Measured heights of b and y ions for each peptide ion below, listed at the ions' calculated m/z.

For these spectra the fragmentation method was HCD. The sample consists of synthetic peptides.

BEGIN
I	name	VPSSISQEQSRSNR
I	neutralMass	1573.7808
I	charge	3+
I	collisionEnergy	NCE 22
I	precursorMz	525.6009
m/z (Th) & Relative & annotation \\
197.128 & 16 & b2 \\
284.160 & 3 & b3 \\
371.193 & 2 & b4 \\
374.196 & 1 & y6^2 \\
484.277 & 4 & b5 \\
502.747 & 1 & y8^2 \\
546.263 & 28 & y9^2 \\
602.805 & 13 & y10^2 \\
646.321 & 17 & y11^2 \\
689.837 & 100 & y12^2 \\
738.363 & 44 & y13^2 \\
END

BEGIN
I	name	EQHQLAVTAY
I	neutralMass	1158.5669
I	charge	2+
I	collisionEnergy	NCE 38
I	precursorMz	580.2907
m/z (Th) & Relative & annotation \\
182.081 & 100 & y1 \\
253.118 & 35 & y2 \\
258.108 & 2 & b2 \\
318.659 & 4 & b5^2 \\
354.177 & 8 & b6^2 \\
395.167 & 29 & b3 \\
403.711 & 1 & b7^2 \\
454.235 & 1 & b8^2 \\
523.226 & 44 & b4 \\
636.310 & 42 & b5 \\
707.347 & 67 & b6 \\
806.416 & 14 & b7 \\
907.463 & 3 & b8 \\
978.500 & 1 & b9 \\
END

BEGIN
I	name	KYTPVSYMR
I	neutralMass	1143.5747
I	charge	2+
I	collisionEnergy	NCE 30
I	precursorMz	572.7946
m/z (Th) & Relative & annotation \\
175.119 & 12 & y1 \\
292.166 & 18 & b2 \\
376.692 & 8 & y6^2 \\
393.213 & 14 & b3 \\
427.215 & 8 & y7^2 \\
469.223 & 2 & y3 \\
556.255 & 10 & y4 \\
655.323 & 9 & y5 \\
752.376 & 100 & y6 \\
853.424 & 69 & y7 \\
1016.487 & 55 & y8 \\
END

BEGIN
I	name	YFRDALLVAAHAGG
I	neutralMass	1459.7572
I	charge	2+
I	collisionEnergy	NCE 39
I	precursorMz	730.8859
m/z (Th) & Relative & annotation \\
133.061 & 6 & y2 \\
204.098 & 11 & y3 \\
311.139 & 5 & b2 \\
341.157 & 35 & y4 \\
412.194 & 7 & y5 \\
440.240 & 12 & b7^2 \\
467.240 & 6 & b3 \\
483.231 & 5 & y6 \\
489.774 & 7 & b8^2 \\
582.267 & 13 & b4 \\
629.341 & 5 & b11^2 \\
653.304 & 8 & b5 \\
766.388 & 36 & b6 \\
879.472 & 74 & b7 \\
978.541 & 39 & b8 \\
1049.578 & 69 & b9 \\
1120.615 & 100 & b10 \\
END

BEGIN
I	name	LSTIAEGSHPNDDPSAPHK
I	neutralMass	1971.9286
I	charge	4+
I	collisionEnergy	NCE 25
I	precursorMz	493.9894
m/z (Th) & Relative & annotation \\
147.113 & 4 & y1 \\
191.116 & 2 & y3^2 \\
201.123 & 32 & b2 \\
226.634 & 1 & y4^2 \\
302.171 & 8 & b3 \\
318.677 & 71 & y6^2 \\
359.837 & 1 & y10^3 \\
376.190 & 4 & y7^2 \\
381.224 & 17 & y3 \\
415.255 & 2 & b4 \\
434.534 & 1 & y12^3 \\
452.262 & 6 & y4 \\
453.541 & 5 & y13^3 \\
486.292 & 1 & b5 \\
496.555 & 7 & y14^3 \\
520.234 & 52 & y15^3 \\
539.294 & 7 & y5 \\
557.929 & 24 & y16^3 \\
591.611 & 10 & y17^3 \\
607.781 & 2 & y11^2 \\
609.615 & 3 & b18^3 \\
620.622 & 5 & y18^3 \\
636.346 & 20 & y6 \\
651.297 & 5 & y12^2 \\
669.302 & 4 & b13^2 \\
679.808 & 33 & y13^2 \\
744.329 & 30 & y14^2 \\
751.373 & 1 & y7 \\
779.848 & 100 & y15^2 \\
836.390 & 14 & y16^2 \\
1077.496 & 3 & y10 \\
END

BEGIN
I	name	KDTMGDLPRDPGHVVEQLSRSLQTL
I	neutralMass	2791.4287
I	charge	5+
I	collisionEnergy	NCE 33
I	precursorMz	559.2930
m/z (Th) & Relative & annotation \\
132.102 & 100 & y1 \\
173.092 & 3 & b3^2 \\
233.150 & 54 & y2 \\
244.129 & 20 & b2 \\
474.226 & 72 & b13^3 \\
507.249 & 42 & b14^3 \\
540.272 & 21 & b15^3 \\
555.309 & 10 & y15^3 \\
565.269 & 67 & b10^2 \\
583.286 & 37 & b16^3 \\
625.972 & 26 & b17^3 \\
642.306 & 28 & b12^2 \\
648.266 & 18 & b6 \\
663.667 & 7 & b18^3 \\
710.836 & 64 & b13^2 \\
760.370 & 19 & b14^2 \\
773.722 & 19 & b21^3 \\
811.417 & 26 & b22^3 \\
854.103 & 11 & b23^3 \\
874.425 & 7 & b16^2 \\
END

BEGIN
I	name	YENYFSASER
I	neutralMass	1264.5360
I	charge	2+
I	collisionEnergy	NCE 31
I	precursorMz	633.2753
m/z (Th) & Relative & annotation \\
175.119 & 13 & y1 \\
293.113 & 51 & b2 \\
304.162 & 3 & y2 \\
348.669 & 1 & y6^2 \\
391.194 & 11 & y3 \\
407.156 & 32 & b3 \\
462.231 & 15 & y4 \\
549.263 & 66 & y5 \\
570.219 & 5 & b4 \\
696.331 & 94 & y6 \\
859.394 & 42 & y7 \\
973.437 & 100 & y8 \\
1102.480 & 16 & y9 \\
END

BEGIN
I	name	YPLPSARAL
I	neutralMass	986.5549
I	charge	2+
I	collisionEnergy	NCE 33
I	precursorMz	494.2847
m/z (Th) & Relative & annotation \\
132.102 & 1 & y1 \\
203.139 & 1 & y2 \\
261.123 & 21 & b2 \\
307.685 & 18 & y6^2 \\
359.240 & 1 & y3 \\
364.227 & 1 & y7^2 \\
374.207 & 3 & b3 \\
412.753 & 1 & y8^2 \\
430.277 & 2 & y4 \\
471.260 & 1 & b4 \\
517.309 & 8 & y5 \\
558.292 & 1 & b5 \\
614.362 & 100 & y6 \\
727.446 & 21 & y7 \\
824.499 & 8 & y8 \\
END

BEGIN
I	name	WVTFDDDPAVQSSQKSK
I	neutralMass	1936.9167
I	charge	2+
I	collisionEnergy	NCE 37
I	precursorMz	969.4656
m/z (Th) & Relative & annotation \\
234.145 & 11 & y2 \\
286.155 & 33 & b2 \\
362.240 & 10 & y3 \\
387.203 & 8 & b3 \\
530.293 & 9 & y10^2 \\
577.330 & 10 & y5 \\
664.362 & 26 & y6 \\
792.421 & 8 & y7 \\
891.489 & 20 & y8 \\
962.527 & 9 & y9 \\
1059.579 & 100 & y10 \\
END